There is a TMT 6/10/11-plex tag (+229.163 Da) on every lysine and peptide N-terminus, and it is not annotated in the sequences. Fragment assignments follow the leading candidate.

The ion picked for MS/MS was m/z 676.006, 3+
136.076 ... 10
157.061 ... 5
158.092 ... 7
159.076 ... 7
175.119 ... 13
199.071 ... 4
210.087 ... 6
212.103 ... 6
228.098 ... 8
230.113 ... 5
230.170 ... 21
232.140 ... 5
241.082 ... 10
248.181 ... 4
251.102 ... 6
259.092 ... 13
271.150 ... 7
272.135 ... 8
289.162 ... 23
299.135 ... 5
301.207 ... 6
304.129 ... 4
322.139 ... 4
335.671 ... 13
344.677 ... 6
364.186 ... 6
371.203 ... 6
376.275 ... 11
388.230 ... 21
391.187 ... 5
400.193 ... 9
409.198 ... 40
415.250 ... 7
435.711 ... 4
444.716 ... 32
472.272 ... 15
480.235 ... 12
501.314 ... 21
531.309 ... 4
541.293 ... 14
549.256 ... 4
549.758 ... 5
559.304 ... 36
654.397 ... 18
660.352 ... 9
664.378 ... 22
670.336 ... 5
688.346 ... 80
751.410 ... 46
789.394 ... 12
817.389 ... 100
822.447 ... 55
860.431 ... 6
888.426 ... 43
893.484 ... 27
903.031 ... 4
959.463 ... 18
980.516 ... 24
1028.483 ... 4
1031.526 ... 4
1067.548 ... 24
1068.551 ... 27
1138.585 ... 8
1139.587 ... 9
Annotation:
175.119  y1 +R
232.140  y2 +G
289.162  y3 +G
388.230  y4 +V
501.314  y5 +L
664.378  y6 +Y
751.410  y7 +S
822.447  y8 +A
893.484  y9 +A
980.516  y10 +S
1067.548  y11 +S
1138.585  y12 +A
301.207  b1 +A
415.250  b2 +N
472.272  b3 +G
559.304  b4 +S
688.346  b5 +E
817.389  b6 +E
888.426  b7 +A
959.463  b8 +A
158.092  y1-NH3
271.150  y3-H2O
272.135  y3-NH3
371.203  y4-NH3
541.293  b4-H2O
1028.483  b9-H2O
531.309  a4
660.352  a5
789.394  a6
860.431  a7
670.336  p-NH3 3+
159.076  int. AS
212.103  int. AAS-H2O
230.113  int. AAS
241.082  int. EE-H2O
251.102  int. SY
259.092  int. EE
304.129  int. ASY-H2O
322.139  int. ASY
364.186  int. SYL
136.076  Imm-Y
230.170  intact tag
1068.551  y11 isotope
1139.587  y12 isotope
Peptide matches:
  ANGSEEAASSAASYLVGGR: 99%
Formula: C81[13C]4H137N24[15N]O32 | Monoisotopic mass: 2024.9966 Da | Share of listed intensity explained: 80% | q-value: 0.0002 | Species: Drosophila melanogaster | Precursor neutral mass: 2024.996 Da

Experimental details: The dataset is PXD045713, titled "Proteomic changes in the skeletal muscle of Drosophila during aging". The sample under study is from Drosophila melanogaster. Sample details: run type: fraction series; strain: w1118; material: thorax (skeletal muscle), male; mixed conditions: age 1 week and 8 weeks; fraction: 12. Digestion protease: trypsin. Spectra were acquired by HCD fragmentation; the instrument was Orbitrap Fusion.